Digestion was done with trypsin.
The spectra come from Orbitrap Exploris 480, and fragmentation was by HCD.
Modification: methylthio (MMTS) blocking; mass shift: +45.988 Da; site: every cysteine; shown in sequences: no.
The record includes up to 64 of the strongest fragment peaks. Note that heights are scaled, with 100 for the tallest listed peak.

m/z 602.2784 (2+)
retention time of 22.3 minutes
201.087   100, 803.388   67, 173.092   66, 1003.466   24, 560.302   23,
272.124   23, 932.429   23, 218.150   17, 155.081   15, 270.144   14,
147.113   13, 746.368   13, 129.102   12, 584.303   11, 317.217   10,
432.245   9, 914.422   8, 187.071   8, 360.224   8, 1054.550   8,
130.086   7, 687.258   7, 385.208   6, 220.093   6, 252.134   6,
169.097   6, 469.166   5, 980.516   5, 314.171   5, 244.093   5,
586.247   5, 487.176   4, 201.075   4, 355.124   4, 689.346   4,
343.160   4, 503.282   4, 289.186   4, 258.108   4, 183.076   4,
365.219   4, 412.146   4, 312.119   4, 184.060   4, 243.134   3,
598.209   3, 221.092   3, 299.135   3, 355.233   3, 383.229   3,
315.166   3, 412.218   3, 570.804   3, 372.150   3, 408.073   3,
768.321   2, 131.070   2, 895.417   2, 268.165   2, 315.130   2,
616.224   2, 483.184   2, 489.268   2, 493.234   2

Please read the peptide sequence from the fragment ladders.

Precursor: m/z 602.2784; charge: 2+; neutral mass: 1202.542 Da.

With water plus a proton (19.018) as the starting point, the y ladder from the C-terminus reads:
y1 147.113: +128.095 = K
y2 218.150: +71.037 = A
y3 317.217: +99.067 = V
y4 432.245: +115.028 = D
y5 503.282: +71.037 = A
y6 560.302: +57.020 = G
y7 689.346: +129.044 = E
y8 746.368: +57.022 = G
y9 803.388: +57.020 = G
y10 932.429: +129.041 = E
y11 1003.466: +71.037 = A
From the last y ion to the intact peptide (MH+): 200.08 = a mass that would fit A + E

b ladder from the N-terminus, baseline proton = 1.007:
b2 201.087: +200.080 = a mass that would fit A + E
b3 272.124: +71.037 = A

Together the steps give {200.080}AEGGEGADVAK, with each open stretch written as its mass.

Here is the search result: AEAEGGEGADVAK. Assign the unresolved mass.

The gap of 200.080 is AE, calculated 200.080.
Whole peptide: calculated 1202.542 Da, measured 1202.542.

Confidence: very high, 99%
Interpreted peaks:
| m/z | ion |
|---|---|
| 147.11 | y1 |
| 218.15 | y2 |
| 317.22 | y3 |
| 432.25 | y4 |
| 503.28 | y5 |
| 560.30 | y6 |
| 689.35 | y7 |
| 746.37 | y8 |
| 803.39 | y9 |
| 932.43 | y10 |
| 1003.47 | y11 |
| 201.09 | b2 |
| 272.12 | b3 |
| 129.10 | y1-H2O |
| 130.09 | y1-NH3 |
| 914.42 | y10-H2O |
| 493.23 | y11-H2O++ |
| 183.08 | b2-H2O |
| 173.09 | a2 |
| 187.07 | internal EG |
| 244.09 | internal EGG |
| 258.11 | internal AEG |
| 315.13 | internal AEGG |
| 343.16 | internal GADV |